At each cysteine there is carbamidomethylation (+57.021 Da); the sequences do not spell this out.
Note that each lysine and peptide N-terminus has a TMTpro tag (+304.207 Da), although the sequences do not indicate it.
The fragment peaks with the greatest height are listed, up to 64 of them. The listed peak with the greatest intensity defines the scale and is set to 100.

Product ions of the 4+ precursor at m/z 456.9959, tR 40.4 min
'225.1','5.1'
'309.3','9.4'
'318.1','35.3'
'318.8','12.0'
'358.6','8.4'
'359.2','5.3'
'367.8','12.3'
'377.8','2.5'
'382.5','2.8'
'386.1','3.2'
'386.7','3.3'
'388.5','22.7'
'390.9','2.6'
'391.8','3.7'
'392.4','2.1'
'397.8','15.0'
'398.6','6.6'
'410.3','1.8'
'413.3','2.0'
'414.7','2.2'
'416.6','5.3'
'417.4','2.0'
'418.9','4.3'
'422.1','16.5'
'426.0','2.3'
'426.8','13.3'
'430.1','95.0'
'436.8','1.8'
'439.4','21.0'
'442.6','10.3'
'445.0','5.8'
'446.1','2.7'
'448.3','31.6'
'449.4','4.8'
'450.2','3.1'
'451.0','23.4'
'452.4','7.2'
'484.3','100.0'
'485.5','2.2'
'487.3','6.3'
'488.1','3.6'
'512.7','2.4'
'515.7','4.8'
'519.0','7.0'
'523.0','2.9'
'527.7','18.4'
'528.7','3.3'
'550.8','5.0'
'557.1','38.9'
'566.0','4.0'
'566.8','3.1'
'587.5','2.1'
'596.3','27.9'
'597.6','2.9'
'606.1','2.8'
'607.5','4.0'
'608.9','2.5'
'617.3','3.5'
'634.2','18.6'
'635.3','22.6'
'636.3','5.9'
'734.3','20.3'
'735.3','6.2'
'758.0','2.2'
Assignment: KDDSHWWSR
Probability: 98%
Runners-up: nothing close
Bonds covered: 5 of 8; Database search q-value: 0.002; From protein: Mitochondrial inner membrane m-AAA protease component AFG3L2 (AFG3L2, Q9Y4W6); Taxon: Homo sapiens; Precursor neutral mass: 1823.954 Da
Assignments: 318.1 is y4++; 426.8 is b2++; 430.1 is y6++; 448.3 is y3; 449.4 is y3 13C; 484.3 is b3++; 527.7 is b4++; 596.3 is b5++; 634.2 is y4

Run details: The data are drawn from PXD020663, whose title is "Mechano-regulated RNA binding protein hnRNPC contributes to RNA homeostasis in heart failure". The analysed material came from Homo sapiens. The proteins underwent trypsin digestion. Spectra were acquired by CID fragmentation; the instrument was Orbitrap Fusion Lumos. The fragment scans are low resolution (about ±0.5 m/z).